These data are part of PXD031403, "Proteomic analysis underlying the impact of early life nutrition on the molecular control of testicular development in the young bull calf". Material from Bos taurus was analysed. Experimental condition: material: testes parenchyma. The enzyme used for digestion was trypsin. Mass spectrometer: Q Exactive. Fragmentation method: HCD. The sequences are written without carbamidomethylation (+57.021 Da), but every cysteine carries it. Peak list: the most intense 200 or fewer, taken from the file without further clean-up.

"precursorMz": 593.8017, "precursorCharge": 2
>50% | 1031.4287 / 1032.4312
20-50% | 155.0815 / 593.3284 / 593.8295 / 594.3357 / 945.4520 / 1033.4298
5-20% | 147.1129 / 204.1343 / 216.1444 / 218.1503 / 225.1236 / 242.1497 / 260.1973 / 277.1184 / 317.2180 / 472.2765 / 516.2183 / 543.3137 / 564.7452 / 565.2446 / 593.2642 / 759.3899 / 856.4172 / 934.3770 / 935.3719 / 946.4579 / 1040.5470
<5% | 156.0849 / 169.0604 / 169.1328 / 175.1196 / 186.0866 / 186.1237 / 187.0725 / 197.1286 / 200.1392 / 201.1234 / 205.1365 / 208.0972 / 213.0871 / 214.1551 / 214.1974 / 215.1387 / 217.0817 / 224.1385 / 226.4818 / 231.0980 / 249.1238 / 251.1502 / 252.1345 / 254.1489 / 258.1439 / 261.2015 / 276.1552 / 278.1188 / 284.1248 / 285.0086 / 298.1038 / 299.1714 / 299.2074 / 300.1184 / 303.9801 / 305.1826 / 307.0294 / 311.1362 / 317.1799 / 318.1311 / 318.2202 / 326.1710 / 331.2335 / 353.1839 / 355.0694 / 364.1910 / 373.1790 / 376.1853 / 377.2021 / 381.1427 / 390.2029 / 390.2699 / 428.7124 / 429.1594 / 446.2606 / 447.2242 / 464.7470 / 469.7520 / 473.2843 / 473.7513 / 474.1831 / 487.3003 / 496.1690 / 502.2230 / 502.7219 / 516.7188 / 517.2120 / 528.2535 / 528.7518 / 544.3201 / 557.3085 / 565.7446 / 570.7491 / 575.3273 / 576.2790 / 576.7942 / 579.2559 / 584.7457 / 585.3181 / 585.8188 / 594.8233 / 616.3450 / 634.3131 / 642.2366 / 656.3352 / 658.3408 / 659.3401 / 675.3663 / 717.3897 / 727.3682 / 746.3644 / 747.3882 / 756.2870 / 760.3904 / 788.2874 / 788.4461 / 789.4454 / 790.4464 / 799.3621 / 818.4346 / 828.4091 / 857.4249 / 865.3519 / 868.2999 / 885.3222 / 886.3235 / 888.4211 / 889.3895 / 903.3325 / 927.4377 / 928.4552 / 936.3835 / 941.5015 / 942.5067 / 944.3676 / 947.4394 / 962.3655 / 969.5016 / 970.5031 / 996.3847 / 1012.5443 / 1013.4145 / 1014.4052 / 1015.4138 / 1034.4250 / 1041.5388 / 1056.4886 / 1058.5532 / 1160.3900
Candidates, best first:
1. LQGETDAPDLK [99%]
Modifications: none; Elemental formula: C50H83N13O20; Calculated monoisotopic mass: 1185.5877 Da; Precursor error: +0.9 ppm; Share of listed intensity explained: 15%; Bonds covered: 8 of 10; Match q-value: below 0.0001; Species: Bos taurus; Neutral mass: 1185.589 Da
Peak annotations:
147.11  y1
214.16  a2
224.14  b2-H2O
225.12  b2-NH3
242.15  b2
260.20  y2
261.20  y2 iso1
284.12  int(DAP)
299.17  b3
326.17  int(PDL)
472.28  y4
473.28  y4 iso1
528.25  y10-H2O++
528.75  y10-H2O++ iso1
543.31  y5
544.32  y5 iso1
658.34  y6
659.34  y6 iso1
759.39  y7
760.39  y7 iso1
927.44  y9-H2O
945.45  y9
946.46  y9 iso1
1056.49  y10-NH3